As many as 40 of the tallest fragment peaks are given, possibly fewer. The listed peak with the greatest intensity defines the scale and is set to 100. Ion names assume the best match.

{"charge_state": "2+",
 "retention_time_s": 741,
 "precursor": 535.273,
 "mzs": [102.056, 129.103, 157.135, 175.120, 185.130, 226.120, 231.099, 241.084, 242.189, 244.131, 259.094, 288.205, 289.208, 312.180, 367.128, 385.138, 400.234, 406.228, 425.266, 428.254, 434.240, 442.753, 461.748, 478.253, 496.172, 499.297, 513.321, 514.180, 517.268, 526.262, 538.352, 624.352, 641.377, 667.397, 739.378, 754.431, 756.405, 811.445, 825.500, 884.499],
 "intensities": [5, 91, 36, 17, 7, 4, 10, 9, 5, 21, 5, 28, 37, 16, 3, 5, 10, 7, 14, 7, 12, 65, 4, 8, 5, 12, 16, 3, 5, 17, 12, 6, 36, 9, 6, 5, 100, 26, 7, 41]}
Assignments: 175.120 y1 | 312.180 y2 | 425.266 y3 | 538.352 y4 | 667.397 y5 | 754.431 y6 | 811.445 y7 | 406.228 y7 2+ | 259.094 b2 | 461.748 y8-H2O 2+ | 241.084 b2-H2O | 385.138 b4-H2O | 514.180 b5-H2O | 102.056 a1 | 231.099 a2 | 526.262 parent-H2O 2+
Best hit: EEGSELIHR
Chance of being right: 0.99
Molecular formula: C44H72N14O17
Theoretical neutral mass: 1068.5200 Da
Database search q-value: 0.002
Residues the ladder does not order: none

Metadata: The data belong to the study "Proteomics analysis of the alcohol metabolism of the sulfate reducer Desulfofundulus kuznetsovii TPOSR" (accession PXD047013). Organism(s): Desulfofundulus sp. TPOSR. Experimental condition: strain: TPOSR (DSM 110707); genome: GCF_011393055.1; material: cells; treatment: methanol (20 mM) as electron donor; time: mid-exponential phase. Enzyme used for proteolysis: trypsin. MS instrument: Orbitrap Exploris 480 | fragmentation: HCD.